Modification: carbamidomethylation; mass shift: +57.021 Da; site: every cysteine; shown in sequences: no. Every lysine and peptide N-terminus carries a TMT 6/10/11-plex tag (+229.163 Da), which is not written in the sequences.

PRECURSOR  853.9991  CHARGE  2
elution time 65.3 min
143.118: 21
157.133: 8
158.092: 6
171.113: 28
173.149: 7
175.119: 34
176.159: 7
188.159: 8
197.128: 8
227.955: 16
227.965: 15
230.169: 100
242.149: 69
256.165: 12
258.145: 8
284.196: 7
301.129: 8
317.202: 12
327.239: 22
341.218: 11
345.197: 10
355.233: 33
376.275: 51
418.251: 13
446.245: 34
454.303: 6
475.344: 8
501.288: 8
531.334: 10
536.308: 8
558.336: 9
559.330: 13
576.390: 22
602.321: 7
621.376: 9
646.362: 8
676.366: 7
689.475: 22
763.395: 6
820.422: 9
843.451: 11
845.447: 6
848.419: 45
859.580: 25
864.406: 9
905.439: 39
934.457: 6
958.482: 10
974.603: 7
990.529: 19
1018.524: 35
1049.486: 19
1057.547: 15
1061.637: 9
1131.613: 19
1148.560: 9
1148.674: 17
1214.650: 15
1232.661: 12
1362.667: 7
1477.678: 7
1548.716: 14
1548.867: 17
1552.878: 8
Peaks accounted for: y1 at 376.275 | y2 at 475.344 | y3 at 576.390 | y4 at 689.475 | y6 at 859.580 | y7 at 974.603 | y8 at 1061.637 | y9 at 1148.674 | b1 at 317.202 | b2 at 446.245 | b3 at 559.330 | b4 at 646.362 | b6 at 848.419 | b7 at 905.439 | b8 at 1018.524 | b9 at 1131.613 | b10 at 1232.661 | b10-H2O at 1214.650 | a2 at 418.251 | a6 at 820.422 | a8 at 990.529 | int. GIL at 284.196 | whole tag at 230.169
Proposed peptide: SELSSDGILTVK [very strong, 99%]
Elemental formula: C69[13C]8H133N15[15N]2O25; Calculated mass: 1705.9868 Da; Precursor error: -1.8 ppm; Matched intensity: 50%; Cleavages seen: 11 of 11; Protein match: CG7409 (Dmel\CG7409, Q9VSA9); Protein's organism: Drosophila melanogaster; Observed mass: 1705.984 Da; Order taken from the database: none

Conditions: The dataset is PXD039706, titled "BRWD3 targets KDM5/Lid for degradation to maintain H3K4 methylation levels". The sample was prepared from Drosophila melanogaster. The sample: material: embryos; time: 18-24 h after egg laying; extract: anti-HA immunoprecipitation; mixed conditions: BRWD3-HA IP and Oregon-R control IP, 3 replicates each. Cleavage enzyme: trypsin. Run on Orbitrap Fusion, fragmented with HCD.